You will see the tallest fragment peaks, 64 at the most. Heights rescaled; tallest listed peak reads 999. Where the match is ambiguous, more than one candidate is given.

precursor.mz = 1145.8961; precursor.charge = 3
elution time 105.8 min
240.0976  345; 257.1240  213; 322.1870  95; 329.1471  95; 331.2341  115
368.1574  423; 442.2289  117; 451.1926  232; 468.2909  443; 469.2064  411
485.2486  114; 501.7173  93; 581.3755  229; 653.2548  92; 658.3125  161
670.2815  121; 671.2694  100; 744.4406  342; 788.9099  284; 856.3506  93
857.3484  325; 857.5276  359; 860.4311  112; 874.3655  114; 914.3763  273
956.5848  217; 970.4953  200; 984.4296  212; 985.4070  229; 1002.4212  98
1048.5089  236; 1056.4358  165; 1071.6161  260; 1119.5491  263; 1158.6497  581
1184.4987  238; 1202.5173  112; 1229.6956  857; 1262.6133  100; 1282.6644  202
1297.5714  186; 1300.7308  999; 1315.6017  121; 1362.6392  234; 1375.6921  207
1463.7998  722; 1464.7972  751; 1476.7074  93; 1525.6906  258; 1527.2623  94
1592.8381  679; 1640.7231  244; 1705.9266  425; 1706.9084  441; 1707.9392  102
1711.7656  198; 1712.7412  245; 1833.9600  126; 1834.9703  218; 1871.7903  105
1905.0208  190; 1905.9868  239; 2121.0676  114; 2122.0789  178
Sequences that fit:
- QQQTSDWGAAELSEAQLEYAASDVLYLHALK - 0.99
Elemental formula: C152H231N39O52
Calculated monoisotopic mass: 3434.6630 Da
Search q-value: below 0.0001
Protein match: 3'-5' exonuclease (Pden_2609, A1B5A2)
Observed mass: 3434.666 Da
Fragment annotation:
  240.0976 b2-NH3
  257.1240 b2
  322.1870 int LHA
  329.1471 int EAQ
  331.2341 y3
  368.1574 b3-NH3
  442.2289 int EAQL
  468.2909 y4
  469.2064 b4-NH3
  485.2486 int YLHA
  581.3755 y5
  670.2815 b6-H2O
  671.2694 b6-NH3
  744.4406 y6
  856.3506 b7-H2O
  857.3484 b7-NH3
  857.5276 y7
  874.3655 b7
  914.3763 b8-NH3
  956.5848 y8
  984.4296 b9-H2O
  985.4070 b9-NH3
  1002.4212 b9
  1056.4358 b10-NH3
  1071.6161 y9
  1158.6497 y10
  1184.4987 b11-H2O
  1202.5173 b11
  1229.6956 y11
  1297.5714 b12-H2O
  1300.7308 y12
  1315.6017 b12
  1463.7998 y13
  1464.7972 y13 isotope
  1592.8381 y14
  1705.9266 y15
  1712.7412 b16-H2O
  1833.9600 y16
  1834.9703 y16 isotope
  1905.0208 y17
  2121.0676 y19
  2122.0789 y19 isotope

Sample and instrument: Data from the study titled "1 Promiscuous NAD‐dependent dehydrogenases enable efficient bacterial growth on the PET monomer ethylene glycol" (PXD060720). Sample source (organism): Paracoccus denitrificans SD1. The sample: material: cells. Enzyme used for proteolysis: trypsin. Fragmentation: HCD; instrument: Orbitrap Exploris 480.